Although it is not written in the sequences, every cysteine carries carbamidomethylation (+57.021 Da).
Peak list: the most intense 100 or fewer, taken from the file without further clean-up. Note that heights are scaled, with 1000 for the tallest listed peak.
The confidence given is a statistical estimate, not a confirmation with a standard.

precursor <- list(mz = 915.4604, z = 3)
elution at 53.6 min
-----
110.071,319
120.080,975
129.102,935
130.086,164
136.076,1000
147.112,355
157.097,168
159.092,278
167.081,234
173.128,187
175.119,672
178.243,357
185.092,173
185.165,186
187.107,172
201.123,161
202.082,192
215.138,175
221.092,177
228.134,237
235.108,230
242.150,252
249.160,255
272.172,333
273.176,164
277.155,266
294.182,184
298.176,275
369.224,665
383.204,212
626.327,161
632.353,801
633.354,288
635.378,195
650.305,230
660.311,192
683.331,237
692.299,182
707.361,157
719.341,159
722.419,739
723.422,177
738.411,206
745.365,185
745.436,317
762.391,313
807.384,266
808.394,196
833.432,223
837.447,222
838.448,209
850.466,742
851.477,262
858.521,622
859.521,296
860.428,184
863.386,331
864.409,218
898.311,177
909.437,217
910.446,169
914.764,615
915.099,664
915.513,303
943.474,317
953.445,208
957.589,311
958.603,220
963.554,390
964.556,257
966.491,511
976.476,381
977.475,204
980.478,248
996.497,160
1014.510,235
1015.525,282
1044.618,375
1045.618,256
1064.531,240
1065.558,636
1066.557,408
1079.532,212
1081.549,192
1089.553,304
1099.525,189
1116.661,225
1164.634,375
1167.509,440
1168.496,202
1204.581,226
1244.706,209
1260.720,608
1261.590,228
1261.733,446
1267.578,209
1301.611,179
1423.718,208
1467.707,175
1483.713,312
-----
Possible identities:
1) YRQPDFTSGDFSVEASVIIPVFNR (90%)
Modified residues: none; Matched intensity: 24%; Bonds covered: 10 of 23; Precursor neutral mass: 2743.359 Da
Peak annotations: Y immonium 136.076, F immonium 120.080, y5 632.353, y1 175.119, y7 858.521, b10 1167.509, y9 1044.618, y6 745.436, y8 957.589, y7 isotope 859.521, y5 isotope 633.354, b6 807.384, y9 isotope 1045.618, y11 1244.706, b6 isotope 808.394, b5 660.311, b12-H2O^2+ 692.299

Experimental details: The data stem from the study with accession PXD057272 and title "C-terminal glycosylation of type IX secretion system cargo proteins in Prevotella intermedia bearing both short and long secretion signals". Derived from Prevotella intermedia ATCC 25611 = DSM 20706. Experimental condition: strain: ATCC 25611; medium: brain-heart infusion and tryptic soy broth with hemin, vitamin K and cysteine; time: 24 h growth. The peptides result from digestion with trypsin. Instrument for these spectra: Orbitrap Fusion Lumos.